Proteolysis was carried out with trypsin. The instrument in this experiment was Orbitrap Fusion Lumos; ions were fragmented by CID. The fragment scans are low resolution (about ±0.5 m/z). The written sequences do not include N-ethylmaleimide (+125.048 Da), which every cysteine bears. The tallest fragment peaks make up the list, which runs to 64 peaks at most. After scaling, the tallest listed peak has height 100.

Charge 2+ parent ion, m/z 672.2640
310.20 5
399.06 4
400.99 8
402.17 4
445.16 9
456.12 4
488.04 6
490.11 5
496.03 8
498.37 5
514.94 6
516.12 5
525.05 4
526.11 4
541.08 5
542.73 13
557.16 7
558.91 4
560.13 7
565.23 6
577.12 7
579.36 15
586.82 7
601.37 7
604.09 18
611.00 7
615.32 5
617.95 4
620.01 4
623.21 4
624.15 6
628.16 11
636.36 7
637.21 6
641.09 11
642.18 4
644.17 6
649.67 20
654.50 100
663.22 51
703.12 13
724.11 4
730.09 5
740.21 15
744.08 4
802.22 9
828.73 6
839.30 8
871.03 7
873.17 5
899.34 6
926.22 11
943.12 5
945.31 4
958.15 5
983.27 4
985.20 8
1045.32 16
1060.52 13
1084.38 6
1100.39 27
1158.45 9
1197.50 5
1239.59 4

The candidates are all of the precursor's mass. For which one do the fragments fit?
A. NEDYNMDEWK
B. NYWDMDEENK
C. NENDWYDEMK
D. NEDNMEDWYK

D, that is, NEDNMEDWYK. Matched b and y ions per candidate: 6 for A, 3 for B, 4 for C and 10 for D.

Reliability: near certain, 99%
Fragment assignments: y2 at 310.20 | a4 at 445.16 | b4-NH3 at 456.12 | y3 at 496.03 | b5 at 604.09 | y4 at 611.00 | precursor-H2O++ at 663.22 | y5 at 740.21 | y7 at 985.20 | y8 at 1100.39